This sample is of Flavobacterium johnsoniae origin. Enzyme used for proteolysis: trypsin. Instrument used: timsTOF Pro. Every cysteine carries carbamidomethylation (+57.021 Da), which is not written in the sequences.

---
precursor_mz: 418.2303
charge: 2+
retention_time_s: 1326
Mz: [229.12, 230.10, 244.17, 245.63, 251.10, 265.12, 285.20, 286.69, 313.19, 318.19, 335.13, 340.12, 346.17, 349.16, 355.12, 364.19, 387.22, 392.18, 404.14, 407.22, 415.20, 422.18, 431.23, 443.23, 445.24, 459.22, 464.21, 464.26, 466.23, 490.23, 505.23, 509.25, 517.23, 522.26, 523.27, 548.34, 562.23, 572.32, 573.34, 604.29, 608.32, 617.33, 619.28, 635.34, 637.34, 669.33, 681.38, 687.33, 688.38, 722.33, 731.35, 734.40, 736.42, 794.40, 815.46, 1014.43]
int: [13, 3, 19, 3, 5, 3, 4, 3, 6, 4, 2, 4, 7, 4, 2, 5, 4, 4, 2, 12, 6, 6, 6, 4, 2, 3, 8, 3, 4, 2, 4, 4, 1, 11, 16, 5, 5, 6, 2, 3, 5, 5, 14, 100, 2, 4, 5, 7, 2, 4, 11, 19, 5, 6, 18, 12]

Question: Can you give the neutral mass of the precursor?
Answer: From (m/z − 1.00728) × 2 we get 834.446 Da.

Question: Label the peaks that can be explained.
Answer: 635.34 (y5), 734.40 (y6), 244.17 (y2), 407.22 (y3), 522.26 (y4), 617.33 (y5-H2O), 505.23 (y4-NH3), 392.18 (IDY internal)

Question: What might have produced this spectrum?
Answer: TVIDYPK (confident)

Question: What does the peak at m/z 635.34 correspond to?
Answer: Peak at m/z 635.34, assigned y5: the last 5 residues (IDYPK), charge 1+.

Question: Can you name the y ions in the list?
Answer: y2, y3, y4, y5 and y6.